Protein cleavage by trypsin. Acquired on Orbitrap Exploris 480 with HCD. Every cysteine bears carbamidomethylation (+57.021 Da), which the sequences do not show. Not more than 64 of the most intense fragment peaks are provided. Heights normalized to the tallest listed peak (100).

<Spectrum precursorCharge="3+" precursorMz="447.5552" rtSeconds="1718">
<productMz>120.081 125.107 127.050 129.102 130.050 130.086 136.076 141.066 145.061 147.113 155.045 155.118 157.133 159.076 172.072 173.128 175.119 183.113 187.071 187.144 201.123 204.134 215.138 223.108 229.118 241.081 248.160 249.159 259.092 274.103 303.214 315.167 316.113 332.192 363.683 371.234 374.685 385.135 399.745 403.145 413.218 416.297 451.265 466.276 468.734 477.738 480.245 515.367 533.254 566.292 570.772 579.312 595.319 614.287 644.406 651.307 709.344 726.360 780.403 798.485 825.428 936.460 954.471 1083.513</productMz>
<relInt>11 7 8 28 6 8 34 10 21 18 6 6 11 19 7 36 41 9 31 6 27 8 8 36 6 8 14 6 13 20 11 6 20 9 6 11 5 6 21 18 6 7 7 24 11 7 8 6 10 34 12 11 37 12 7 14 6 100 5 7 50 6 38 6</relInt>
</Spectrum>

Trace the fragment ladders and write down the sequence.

The precursor is at m/z 447.5552, its charge is 3+, and its neutral mass is 1339.644 Da.

Starting from water plus a proton (19.018), the y series reads from the C-terminus:
y1 175.119: +156.101 = R
y2 303.214: +128.095 = K
y3 466.276: +163.062 = Y
y4 595.319: +129.043 = E
y5 726.360: +131.041 = M
y6 825.428: +99.068 = V
y7 954.471: +129.043 = E
y8 1083.513: +129.042 = E
Taking the last y ion from MH+ leaves 257.14 = a gap, perhaps E + K, or R + T

Together the steps give (257.14 Da)EEVMEYKR, with each open stretch written as its mass.

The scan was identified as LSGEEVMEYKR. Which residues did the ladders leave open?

Gap 257.14 -> LSG (257.138)
Whole peptide: calculated 1339.644 Da, measured 1339.644.

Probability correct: 99%
Fragment assignments:
mz,ion
127.050,int SG-H2O
136.076,Y immonium
145.061,int SG
159.076,int GE-CO
173.128,a2
175.119,y1
183.113,b2-H2O
187.071,int GE
201.123,b2
229.118,int EV
241.081,int EE-H2O
259.092,int EE
274.103,int SGE
303.214,y2
316.113,int GEE
363.683,y5++
403.145,int SGEE
413.218,y6++
466.276,y3
468.734,y7-H2O++
477.738,y7++
533.254,y8-H2O++
570.772,y9++
595.319,y4
614.287,y10++
726.360,y5
825.428,y6
936.460,y7-H2O
954.471,y7
1083.513,y8